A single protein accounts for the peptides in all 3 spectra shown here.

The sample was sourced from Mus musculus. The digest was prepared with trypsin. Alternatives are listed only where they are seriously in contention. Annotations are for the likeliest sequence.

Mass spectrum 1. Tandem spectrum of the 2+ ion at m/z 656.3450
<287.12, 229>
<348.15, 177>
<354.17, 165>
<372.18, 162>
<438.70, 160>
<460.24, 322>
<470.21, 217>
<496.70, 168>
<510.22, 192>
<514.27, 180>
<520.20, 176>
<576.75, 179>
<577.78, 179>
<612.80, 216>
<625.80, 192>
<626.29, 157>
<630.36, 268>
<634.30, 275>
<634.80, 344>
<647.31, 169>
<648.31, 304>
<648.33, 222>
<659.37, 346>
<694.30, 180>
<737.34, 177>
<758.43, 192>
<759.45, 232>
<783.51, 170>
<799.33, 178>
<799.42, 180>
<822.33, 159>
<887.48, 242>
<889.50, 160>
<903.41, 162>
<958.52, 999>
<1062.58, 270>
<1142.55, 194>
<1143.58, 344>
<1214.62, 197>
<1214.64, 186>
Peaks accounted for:
659.37  y5
758.43  y6
887.48  y7
958.52  y8
1143.58  y10
1214.64  y11
354.17  b4
First choice: PAGQAEVEIIER [very high]

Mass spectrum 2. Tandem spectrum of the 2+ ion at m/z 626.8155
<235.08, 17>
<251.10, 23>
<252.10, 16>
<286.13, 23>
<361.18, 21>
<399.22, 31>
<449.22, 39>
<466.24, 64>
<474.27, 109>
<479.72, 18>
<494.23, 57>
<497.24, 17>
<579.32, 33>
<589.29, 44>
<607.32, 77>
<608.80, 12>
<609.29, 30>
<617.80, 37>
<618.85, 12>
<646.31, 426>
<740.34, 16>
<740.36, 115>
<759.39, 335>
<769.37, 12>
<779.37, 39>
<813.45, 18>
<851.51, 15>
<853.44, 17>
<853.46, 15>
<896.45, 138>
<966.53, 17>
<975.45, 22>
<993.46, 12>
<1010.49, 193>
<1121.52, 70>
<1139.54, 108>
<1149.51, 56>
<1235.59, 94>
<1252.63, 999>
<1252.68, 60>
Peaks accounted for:
361.18  y3
474.27  y4
589.29  y5
646.31  y6
759.39  y7
896.45  y8
1010.49  y9
1139.54  y10
494.23  b4
607.32  b5
779.37  b7
993.46  y9-17
1121.52  y10-18
466.24  a4
579.32  a5
617.80  parent-18^2
1252.63  parent
399.22  int(LGDL)
First choice: IENHLGDLEGR [very high]

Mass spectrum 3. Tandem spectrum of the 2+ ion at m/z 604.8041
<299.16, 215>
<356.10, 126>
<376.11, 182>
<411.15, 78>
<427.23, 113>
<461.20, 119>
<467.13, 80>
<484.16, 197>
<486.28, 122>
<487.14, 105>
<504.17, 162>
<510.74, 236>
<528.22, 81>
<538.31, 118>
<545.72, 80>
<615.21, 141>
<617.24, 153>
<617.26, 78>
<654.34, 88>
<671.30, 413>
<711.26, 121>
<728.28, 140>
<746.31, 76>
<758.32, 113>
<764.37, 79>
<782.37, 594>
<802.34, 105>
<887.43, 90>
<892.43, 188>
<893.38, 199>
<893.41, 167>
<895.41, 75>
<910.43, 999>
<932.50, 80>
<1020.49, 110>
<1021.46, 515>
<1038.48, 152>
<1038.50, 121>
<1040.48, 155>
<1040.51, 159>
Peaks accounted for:
538.31  y4
782.37  y6
910.43  y7
1038.50  y8
427.23  b3
671.30  b5
802.34  b6
764.37  y6-18
892.43  y7-18
893.41  y7-17
1020.49  y8-18
1021.46  y8-17
510.74  y8-18^2
504.17  int(QEDM)
First choice: [Carbamidomethyl]-LQQEDMIFK [high]

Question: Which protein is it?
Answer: Cilia- and flagella-associated protein 91 (Cfap91, Q8BRC6).

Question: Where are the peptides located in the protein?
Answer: PAGQAEVEIIER (231-242), IENHLGDLEGR (563-573), LQQEDMIFK (624-632).

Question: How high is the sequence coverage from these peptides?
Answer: Sequence coverage is 4% (32 of 783 residues).